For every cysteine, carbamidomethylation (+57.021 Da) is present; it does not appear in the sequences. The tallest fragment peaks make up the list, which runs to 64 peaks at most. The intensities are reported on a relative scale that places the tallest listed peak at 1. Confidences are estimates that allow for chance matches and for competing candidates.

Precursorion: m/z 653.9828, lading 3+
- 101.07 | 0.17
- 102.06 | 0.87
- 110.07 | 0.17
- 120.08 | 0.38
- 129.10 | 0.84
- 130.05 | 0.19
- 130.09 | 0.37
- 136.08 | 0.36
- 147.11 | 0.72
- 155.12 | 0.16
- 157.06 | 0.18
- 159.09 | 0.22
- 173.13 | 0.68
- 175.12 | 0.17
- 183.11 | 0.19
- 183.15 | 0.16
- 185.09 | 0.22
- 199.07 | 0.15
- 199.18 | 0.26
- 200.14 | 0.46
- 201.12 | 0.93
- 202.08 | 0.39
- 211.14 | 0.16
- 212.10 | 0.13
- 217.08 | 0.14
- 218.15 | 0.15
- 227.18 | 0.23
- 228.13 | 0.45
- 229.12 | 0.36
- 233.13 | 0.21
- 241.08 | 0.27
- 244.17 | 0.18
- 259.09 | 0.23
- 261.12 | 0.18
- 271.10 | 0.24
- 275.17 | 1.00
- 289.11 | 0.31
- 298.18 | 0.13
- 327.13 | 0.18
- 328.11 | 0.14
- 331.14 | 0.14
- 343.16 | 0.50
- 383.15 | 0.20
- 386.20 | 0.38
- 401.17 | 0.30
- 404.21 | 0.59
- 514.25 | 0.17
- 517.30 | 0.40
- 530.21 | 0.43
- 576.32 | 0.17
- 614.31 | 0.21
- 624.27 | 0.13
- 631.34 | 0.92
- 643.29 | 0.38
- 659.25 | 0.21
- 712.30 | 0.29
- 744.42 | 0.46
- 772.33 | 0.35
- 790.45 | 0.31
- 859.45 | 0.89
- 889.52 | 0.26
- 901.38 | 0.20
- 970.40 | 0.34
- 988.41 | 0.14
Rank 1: LPSSEEEESLDINIEGAK
Est. probability: 95%
Monoisotopic mass: 1958.9320 Da | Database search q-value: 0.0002 | Neutral mass: 1958.927 Da | Order not shown by the fragments: L1-P2, S4-E5
Fragment matches: 102.06 immonium E | 129.10 y1-H2O | 130.09 y1-NH3 | 147.11 y1 | 183.15 a2 | 185.09 int. PS | 199.07 int. SE-H2O | 200.14 y2-H2O | 201.12 y2-NH3 | 211.14 b2 | 217.08 int. SE | 218.15 y2 | 228.13 int. IN | 229.12 int. LD | 241.08 int. EE-H2O | 259.09 int. EE | 275.17 y3 | 298.18 b3 | 343.16 int. DIN | 386.20 y4-H2O | 401.17 int. PSSE | 404.21 y4 | 514.25 b5 | 517.30 y5 | 530.21 int. PSSEE | 614.31 y6-NH3 | 631.34 y6 | 643.29 b6 | 659.25 int. PSSEEE | 744.42 y7 | 772.33 b7 | 859.45 y8 | 901.38 b8 | 970.40 b9-H2O | 988.41 b9

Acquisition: Material from Rattus norvegicus was analysed. Sample conditions: method: nanoLC-MS/MS, data-dependent acquisition, label-free. The protease here was trypsin.